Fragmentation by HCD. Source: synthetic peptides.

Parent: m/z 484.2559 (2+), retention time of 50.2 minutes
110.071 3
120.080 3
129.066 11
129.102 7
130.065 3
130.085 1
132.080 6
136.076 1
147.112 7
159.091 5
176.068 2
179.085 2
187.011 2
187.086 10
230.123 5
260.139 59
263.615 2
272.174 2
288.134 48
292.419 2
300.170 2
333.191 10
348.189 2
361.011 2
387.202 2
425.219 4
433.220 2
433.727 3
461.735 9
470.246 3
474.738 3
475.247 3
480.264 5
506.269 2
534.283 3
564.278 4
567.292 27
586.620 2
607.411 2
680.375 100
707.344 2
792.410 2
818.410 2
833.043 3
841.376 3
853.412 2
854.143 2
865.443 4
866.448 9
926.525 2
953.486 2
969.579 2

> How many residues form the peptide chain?
Residues: 7.

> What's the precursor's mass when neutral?
By the relation M = (m/z − 1.00728) × 2, M is 966.497 Da.

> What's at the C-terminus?
That is lysine (K).

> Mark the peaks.
147.112,y1 +K
333.191,y2 +W
480.264,y3 +F
567.292,y4 +S
680.375,y5 +I
866.448,y6 +W
433.727,y6++
288.134,b2 +TW
129.102,y1-H2O
130.085,y1-NH3
425.219,y6-NH3++
470.246,b4-H2O
260.139,a2
475.247,precursor-H2O++
272.174,WI-CO internal
300.170,WI internal
348.189,ISF internal
387.202,WIS internal
120.080,immonium F
159.091,immonium W

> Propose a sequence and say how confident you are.
TWISFWK - 99%

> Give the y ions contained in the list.
y1, y2, y3, y4, y5 and y6.

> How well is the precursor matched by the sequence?
The mass error is +0.9 ppm, as the calculated m/z is 484.2554.

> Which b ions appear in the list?
b2.